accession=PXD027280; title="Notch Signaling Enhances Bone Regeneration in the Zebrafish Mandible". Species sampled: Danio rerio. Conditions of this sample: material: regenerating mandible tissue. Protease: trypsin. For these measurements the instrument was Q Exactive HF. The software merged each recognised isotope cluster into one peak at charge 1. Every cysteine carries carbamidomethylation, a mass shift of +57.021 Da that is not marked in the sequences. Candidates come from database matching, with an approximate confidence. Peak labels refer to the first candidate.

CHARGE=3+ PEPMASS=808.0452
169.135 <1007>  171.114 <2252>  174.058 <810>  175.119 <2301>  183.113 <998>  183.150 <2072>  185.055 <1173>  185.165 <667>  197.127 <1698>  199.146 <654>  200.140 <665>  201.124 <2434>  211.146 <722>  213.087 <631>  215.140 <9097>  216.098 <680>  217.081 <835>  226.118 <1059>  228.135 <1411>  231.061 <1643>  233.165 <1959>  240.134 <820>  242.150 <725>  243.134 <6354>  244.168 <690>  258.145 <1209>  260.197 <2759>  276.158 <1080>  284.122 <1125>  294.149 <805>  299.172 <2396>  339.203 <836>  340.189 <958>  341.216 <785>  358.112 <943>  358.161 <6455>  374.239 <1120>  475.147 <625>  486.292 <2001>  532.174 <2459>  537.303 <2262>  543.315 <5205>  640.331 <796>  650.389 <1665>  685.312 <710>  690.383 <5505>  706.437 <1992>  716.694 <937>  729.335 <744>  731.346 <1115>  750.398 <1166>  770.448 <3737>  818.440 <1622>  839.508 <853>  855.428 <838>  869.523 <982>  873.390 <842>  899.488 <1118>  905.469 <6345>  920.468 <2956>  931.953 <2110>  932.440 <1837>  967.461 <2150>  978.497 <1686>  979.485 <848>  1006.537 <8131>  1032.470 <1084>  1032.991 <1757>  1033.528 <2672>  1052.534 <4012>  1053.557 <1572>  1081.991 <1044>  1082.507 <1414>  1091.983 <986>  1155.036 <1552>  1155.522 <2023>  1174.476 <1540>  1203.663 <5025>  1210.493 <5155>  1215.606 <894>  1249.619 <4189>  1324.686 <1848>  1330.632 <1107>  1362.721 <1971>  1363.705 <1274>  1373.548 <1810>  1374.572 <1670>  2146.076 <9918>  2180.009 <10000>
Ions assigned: [(260.197, "y2 +LK"), (374.239, "y3 +N"), (537.303, "y4 +Y"), (650.389, "y5 +L"), (1006.537, "y8 +PCV"), (1249.619, "y10 +NE"), (1362.721, "y11 +L"), (750.398, "y12^2 +H"), (931.953, "y15^2 +MMT"), (967.461, "y16^2 +A"), (1032.991, "y17^2 +M"), (2180.009, "y18 +D"), (1155.036, "y19^2 +E"), (243.134, "b2 +IE"), (358.161, "b3 +D"), (215.140, "a2")]
Match: IEDMAMMTHLNEPCVLYNLK (prob. 99%)
Modified residues: only the fixed ones | Molecular formula: C104H168N26O32S4 | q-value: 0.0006 | Precursor neutral mass: 2421.114 Da